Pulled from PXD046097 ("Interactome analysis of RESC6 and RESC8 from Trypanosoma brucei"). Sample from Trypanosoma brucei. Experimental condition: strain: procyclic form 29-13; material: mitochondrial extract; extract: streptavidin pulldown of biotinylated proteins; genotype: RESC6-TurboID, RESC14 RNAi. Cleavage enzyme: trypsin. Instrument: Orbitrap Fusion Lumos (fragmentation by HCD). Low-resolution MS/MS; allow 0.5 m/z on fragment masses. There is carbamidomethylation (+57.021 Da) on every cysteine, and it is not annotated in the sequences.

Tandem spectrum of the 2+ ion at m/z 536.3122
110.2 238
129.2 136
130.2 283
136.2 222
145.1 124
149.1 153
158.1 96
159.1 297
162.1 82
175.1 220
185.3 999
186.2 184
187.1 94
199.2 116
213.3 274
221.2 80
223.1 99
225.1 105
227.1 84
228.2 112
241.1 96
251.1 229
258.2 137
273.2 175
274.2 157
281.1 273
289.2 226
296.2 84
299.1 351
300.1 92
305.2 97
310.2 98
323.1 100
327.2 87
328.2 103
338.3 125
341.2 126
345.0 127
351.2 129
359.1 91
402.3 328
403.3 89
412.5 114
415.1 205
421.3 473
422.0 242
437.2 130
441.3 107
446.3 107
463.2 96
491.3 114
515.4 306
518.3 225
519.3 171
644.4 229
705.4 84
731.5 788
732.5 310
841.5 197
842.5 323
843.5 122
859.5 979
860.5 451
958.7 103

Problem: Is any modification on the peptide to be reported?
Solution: None to report.

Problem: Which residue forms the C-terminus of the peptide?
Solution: Arginine (R)

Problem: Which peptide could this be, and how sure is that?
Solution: LVQSELLNR, almost certain

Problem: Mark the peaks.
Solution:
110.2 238 n/a
129.2 136 n/a
130.2 283 n/a
136.2 222 n/a
145.1 124 n/a
149.1 153 n/a
158.1 96 y1-NH3
159.1 297 n/a
162.1 82 n/a
175.1 220 y1
185.3 999 a2
186.2 184 n/a
187.1 94 n/a
199.2 116 n/a
213.3 274 b2
221.2 80 n/a
223.1 99 n/a
225.1 105 n/a
227.1 84 n/a
228.2 112 n/a
241.1 96 n/a
251.1 229 n/a
258.2 137 n/a
273.2 175 n/a
274.2 157 n/a
281.1 273 n/a
289.2 226 y2
296.2 84 n/a
299.1 351 n/a
300.1 92 n/a
305.2 97 n/a
310.2 98 n/a
323.1 100 n/a
327.2 87 n/a
328.2 103 n/a
338.3 125 n/a
341.2 126 b3
345.0 127 n/a
351.2 129 n/a
359.1 91 n/a
402.3 328 y3
403.3 89 y3 M+1
412.5 114 n/a
415.1 205 n/a
421.3 473 y7-H2O 2+
422.0 242 n/a
437.2 130 n/a
441.3 107 n/a
446.3 107 n/a
463.2 96 n/a
491.3 114 n/a
515.4 306 y4
518.3 225 n/a
519.3 171 n/a
644.4 229 y5
705.4 84 n/a
731.5 788 y6
732.5 310 y6 M+1
841.5 197 y7-H2O
842.5 323 y7-NH3
843.5 122 y7-NH3 M+1
859.5 979 y7
860.5 451 y7 M+1
958.7 103 y8